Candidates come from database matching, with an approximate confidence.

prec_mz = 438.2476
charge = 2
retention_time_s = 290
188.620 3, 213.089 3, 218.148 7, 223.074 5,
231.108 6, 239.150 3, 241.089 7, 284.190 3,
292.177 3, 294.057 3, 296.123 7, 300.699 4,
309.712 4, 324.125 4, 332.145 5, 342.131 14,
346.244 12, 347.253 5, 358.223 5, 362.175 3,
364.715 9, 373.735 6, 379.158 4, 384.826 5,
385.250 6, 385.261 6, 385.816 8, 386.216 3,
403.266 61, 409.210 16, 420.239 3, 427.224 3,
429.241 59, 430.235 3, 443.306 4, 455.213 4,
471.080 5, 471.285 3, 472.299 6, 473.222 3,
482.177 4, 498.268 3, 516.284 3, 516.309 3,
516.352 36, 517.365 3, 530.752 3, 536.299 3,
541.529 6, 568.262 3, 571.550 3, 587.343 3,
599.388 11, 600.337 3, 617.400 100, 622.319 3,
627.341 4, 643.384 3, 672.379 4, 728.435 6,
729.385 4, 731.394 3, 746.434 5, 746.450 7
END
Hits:
#1 EETIGKAK: firm, 99%
Modified residues: none
Chemical formula: C37H66N10O14
Theoretical neutral mass: 874.4760 Da
Share of listed intensity explained: 61%
Source protein: Alpha-aminoadipic semialdehyde dehydrogenase (Aldh7a1, Q9DBF1)
Measured neutral mass: 874.481 Da
Order not shown by the fragments: none
Ion assignments: 218.148 (y2) | 346.244 (y3) | 403.266 (y4) | 516.352 (y5) | 617.400 (y6) | 746.434 (y7) | 473.222 (b4) | 729.385 (b7) | 599.388 (y6-H2O) | 728.435 (y7-H2O) | 364.715 (y7-H2O^2) | 342.131 (b3-H2O) | 455.213 (b4-H2O) | 332.145 (a3) | 429.241 (parent-H2O^2)

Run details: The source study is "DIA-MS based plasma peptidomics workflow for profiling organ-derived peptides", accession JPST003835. Sample: Mus musculus. The sample: material: liver; extract: endogenous peptide extract. The peptides were not produced by a protease digestion step. The instrument in this experiment was timsTOF HT.